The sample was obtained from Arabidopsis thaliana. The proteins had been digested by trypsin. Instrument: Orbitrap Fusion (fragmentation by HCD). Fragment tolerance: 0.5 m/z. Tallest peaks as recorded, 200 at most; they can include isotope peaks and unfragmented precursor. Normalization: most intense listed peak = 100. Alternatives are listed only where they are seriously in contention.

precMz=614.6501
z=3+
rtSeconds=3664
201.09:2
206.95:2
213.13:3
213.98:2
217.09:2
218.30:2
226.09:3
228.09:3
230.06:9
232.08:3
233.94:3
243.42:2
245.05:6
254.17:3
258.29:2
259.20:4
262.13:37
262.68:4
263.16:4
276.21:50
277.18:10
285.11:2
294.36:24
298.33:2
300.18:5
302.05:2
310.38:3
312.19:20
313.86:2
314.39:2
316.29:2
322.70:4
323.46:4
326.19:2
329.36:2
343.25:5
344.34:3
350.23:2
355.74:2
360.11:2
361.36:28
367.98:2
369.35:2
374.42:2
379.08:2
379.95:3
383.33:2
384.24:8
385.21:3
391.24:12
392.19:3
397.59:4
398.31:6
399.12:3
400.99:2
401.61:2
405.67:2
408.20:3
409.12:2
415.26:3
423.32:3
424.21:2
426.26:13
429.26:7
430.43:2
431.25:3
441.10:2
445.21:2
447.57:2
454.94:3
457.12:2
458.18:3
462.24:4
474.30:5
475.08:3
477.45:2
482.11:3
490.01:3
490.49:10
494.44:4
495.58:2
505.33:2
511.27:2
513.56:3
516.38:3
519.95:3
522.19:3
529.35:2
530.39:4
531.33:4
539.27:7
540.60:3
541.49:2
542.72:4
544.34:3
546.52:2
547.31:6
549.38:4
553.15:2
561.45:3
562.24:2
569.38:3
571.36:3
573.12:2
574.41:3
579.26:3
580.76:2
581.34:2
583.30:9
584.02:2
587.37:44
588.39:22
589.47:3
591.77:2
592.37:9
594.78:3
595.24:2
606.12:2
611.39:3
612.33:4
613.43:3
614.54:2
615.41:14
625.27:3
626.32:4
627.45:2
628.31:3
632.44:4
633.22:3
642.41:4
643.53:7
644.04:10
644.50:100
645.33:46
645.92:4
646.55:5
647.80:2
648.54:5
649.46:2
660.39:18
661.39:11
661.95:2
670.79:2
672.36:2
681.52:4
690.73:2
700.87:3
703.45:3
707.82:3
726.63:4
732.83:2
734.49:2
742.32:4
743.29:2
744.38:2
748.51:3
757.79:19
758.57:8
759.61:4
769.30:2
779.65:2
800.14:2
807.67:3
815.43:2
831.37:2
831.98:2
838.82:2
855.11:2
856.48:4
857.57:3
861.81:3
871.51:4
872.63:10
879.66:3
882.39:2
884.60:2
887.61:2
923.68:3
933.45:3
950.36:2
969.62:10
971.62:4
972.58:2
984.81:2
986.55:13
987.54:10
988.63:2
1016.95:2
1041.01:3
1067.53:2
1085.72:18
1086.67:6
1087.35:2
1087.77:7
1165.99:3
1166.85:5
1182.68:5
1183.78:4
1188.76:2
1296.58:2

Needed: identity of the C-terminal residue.
Arginine, symbol R.

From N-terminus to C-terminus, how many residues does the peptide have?
Number of residues: 17.

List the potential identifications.
FNVLGEPVDNLGPVDTR
Posterior probability: 0.99

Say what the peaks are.
* 262.13 = b2
* 276.21 = y2
* 294.36 = y5^2
* 361.36 = b3
* 391.24 = y3
* 392.19 = y3 13C
* 474.30 = b4
* 490.49 = y4
* 531.33 = b5
* 587.37 = y5
* 588.39 = y5 13C
* 644.50 = y6
* 645.33 = y6 13C
* 660.39 = b6
* 757.79 = y7 or b7
* 856.48 = b8
* 871.51 = y8
* 969.62 = y9-17
* 971.62 = b9
* 972.58 = b9 13C
* 986.55 = y9
* 987.54 = y9 13C
* 1085.72 = y10 or b10
* 1182.68 = y11
* 1183.78 = y11 13C

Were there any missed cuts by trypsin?
Missed cleavages: none.

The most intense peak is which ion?
Peak m/z 644.50 -> y6: the last 6 residues (GPVDTR), charge 1+.

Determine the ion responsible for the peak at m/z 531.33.
m/z 531.33: b5, the first 5 residues (FNVLG), charge 1+.